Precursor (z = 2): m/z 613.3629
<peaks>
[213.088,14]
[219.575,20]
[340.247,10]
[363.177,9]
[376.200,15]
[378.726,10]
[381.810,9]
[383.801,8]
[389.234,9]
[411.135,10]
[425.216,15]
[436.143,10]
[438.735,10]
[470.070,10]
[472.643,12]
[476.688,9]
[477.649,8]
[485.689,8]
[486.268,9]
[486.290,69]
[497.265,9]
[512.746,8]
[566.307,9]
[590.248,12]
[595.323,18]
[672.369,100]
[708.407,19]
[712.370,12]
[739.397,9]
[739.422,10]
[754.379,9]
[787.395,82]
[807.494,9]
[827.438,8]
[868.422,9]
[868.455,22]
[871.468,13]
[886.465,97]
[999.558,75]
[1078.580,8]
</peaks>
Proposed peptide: LLLVDWPELK (confident, 99%)
Bond coverage: 6 of 9
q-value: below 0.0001
Protein: Structural maintenance of chromosomes flexible hinge domain-containing protein 1 (SMCHD1, A0AAA9RTW0)
Order taken from the database: E8-K10
Peak labels: 672.37: y5, 886.47: y7, 787.40: y6, 999.56: y8, 486.29: y4, 868.46: y7-18, 389.23: y3

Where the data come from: Species of origin: Bos taurus. Recorded for this sample: material: pool of 4 embryos; time: blastocyst. Enzyme used for proteolysis: trypsin. Mass spectrometer: timsTOF.